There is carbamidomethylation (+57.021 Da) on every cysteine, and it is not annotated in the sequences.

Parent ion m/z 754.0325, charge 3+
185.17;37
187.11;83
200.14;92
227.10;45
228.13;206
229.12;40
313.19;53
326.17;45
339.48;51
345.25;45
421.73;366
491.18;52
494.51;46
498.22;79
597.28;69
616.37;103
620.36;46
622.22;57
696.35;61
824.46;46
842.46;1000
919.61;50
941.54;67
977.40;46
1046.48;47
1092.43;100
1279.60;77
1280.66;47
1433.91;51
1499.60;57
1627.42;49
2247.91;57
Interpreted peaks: 345.25 (y3) | 616.37 (y6) | 842.46 (y8) | 421.73 (y8++) | 941.54 (y9) | 491.18 (b4) | 622.22 (b5) | 977.40 (b8) | 1092.43 (b9) | 824.46 (y8-H2O) | 200.14 (internal-VQ-CO) | 227.10 (internal-PE) | 228.13 (internal-VQ) | 229.12 (internal-ID) | 326.17 (internal-VPE) | 597.28 (internal-PEVGDV)
Assignment: MTEEMNQIDVQVPEVGDVVK
Probability correct: 0.90
Formula: C95H158N24O35S2; Precursor mass error: -0.3 ppm; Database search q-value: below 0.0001; Precursor neutral mass: 2259.076 Da; Residues the ladder does not order: M1-E4, N6-I8, V10-Q11, P13-E14, V15-D17, V18-K20

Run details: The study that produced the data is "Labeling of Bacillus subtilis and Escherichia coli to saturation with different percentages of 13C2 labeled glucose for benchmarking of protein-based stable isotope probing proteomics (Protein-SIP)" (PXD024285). Organisms in this study: Escherichia coli and Bacillus subtilis subsp. subtilis 6051-HGW. Cell pellets lysed in SDS/DTT buffer at 95 °C, FASP tryptic digestion; 400-800 ng peptides on C18 precolumn and 50 cm PepMap C18 column, 140 min gradient, Q Exactive Plus, MS1 resolution 70,000, data-dependent MS/MS. The sample: strain: ATCC 6051; material: cells; medium: Bacillus minimal medium with glucose; treatment: glucose-2-13C labeling; dose: 0% 13C2 glucose (natural abundance). Digest: trypsin. Acquired on Q Exactive Plus with HCD.